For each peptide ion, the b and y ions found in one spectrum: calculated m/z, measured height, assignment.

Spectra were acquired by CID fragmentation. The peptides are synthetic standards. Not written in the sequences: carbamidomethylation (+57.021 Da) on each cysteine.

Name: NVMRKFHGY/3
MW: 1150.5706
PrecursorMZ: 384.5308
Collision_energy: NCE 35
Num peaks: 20
182.08 32 y1
214.12 5 b2
239.10 17 y2
251.13 3 b4++
262.12 1 y4++
315.18 4 b5++
326.17 9 y5++
345.16 3 b3
376.16 41 y3
404.22 7 y6++
457.24 56 b7++
469.74 100 y7++
485.76 75 b8++
501.26 6 b4
519.27 82 y8++
523.23 20 y4
629.36 1 b5
651.32 7 y5
776.42 1 b6
807.43 1 y6

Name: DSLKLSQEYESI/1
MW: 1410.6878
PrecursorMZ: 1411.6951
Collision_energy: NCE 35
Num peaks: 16
444.25 13 b4
511.24 5 y4
557.33 100 b5
640.28 14 y5
644.36 41 b6
768.34 24 y6
772.42 43 b7
855.37 12 y7
901.46 71 b8
968.46 49 y8
1064.53 58 b9
1096.55 66 y9
1193.57 75 b10
1209.64 19 y10
1280.60 40 b11
1296.67 32 y11

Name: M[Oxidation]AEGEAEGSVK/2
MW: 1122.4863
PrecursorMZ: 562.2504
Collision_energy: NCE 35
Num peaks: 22
219.08 23 b2
246.18 3 y2
260.14 1 y5++
333.21 4 y3
348.12 43 b3
360.18 1 y7++
390.23 29 y4
405.14 6 b4
453.21 4 y9++
488.73 2 y10++
519.28 18 y5
534.19 16 b5
590.31 37 y6
605.22 5 b6
719.36 16 y7
734.27 8 b7
776.38 100 y8
791.29 3 b8
878.32 5 b9
905.42 53 y9
976.46 9 y10
977.39 8 b10